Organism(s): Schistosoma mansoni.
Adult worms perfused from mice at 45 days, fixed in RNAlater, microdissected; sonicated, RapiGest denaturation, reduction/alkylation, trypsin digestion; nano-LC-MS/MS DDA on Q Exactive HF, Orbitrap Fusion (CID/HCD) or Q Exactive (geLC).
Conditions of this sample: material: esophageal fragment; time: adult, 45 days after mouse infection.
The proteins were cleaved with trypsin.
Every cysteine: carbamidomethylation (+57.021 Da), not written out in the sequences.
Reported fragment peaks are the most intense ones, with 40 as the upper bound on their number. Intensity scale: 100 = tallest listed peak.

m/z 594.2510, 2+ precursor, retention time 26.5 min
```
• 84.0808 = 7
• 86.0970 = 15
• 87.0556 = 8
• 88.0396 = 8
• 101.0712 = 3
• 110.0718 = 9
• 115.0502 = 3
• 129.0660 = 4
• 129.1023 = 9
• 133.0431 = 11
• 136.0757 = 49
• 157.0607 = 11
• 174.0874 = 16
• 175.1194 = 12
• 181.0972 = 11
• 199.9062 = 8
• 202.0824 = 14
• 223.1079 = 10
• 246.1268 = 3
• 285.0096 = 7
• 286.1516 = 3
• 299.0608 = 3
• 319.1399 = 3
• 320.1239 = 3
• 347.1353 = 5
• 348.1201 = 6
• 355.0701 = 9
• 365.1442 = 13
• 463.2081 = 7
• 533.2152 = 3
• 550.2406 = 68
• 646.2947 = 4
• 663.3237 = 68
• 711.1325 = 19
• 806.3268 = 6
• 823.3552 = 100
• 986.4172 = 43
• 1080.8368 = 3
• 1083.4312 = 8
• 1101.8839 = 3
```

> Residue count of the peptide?
9 residues in total.

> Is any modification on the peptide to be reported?
No, none to report.

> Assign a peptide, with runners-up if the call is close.
NSYCLSCQR - confident

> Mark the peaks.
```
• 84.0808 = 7 none
• 86.0970 = 15 imm L/I
• 87.0556 = 8 a1
• 88.0396 = 8 none
• 101.0712 = 3 imm Q
• 110.0718 = 9 none
• 115.0502 = 3 none
• 129.0660 = 4 none
• 129.1023 = 9 none
• 133.0431 = 11 imm C(cam)
• 136.0757 = 49 imm Y
• 157.0607 = 11 none
• 174.0874 = 16 a2
• 175.1194 = 12 y1
• 181.0972 = 11 none
• 199.9062 = 8 none
• 202.0824 = 14 b2
• 223.1079 = 10 none
• 246.1268 = 3 none
• 285.0096 = 7 none
• 286.1516 = 3 y2-NH3
• 299.0608 = 3 none
• 319.1399 = 3 none
• 320.1239 = 3 none
• 347.1353 = 5 b3-H2O
• 348.1201 = 6 b3-NH3
• 355.0701 = 9 none
• 365.1442 = 13 b3
• 463.2081 = 7 y3
• 533.2152 = 3 y4-NH3
• 550.2406 = 68 y4
• 646.2947 = 4 y5-NH3
• 663.3237 = 68 y5
• 711.1325 = 19 none
• 806.3268 = 6 y6-NH3
• 823.3552 = 100 y6
• 986.4172 = 43 y7
• 1080.8368 = 3 none
• 1083.4312 = 8 none
• 1101.8839 = 3 none
```

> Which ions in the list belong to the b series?
b2 and b3.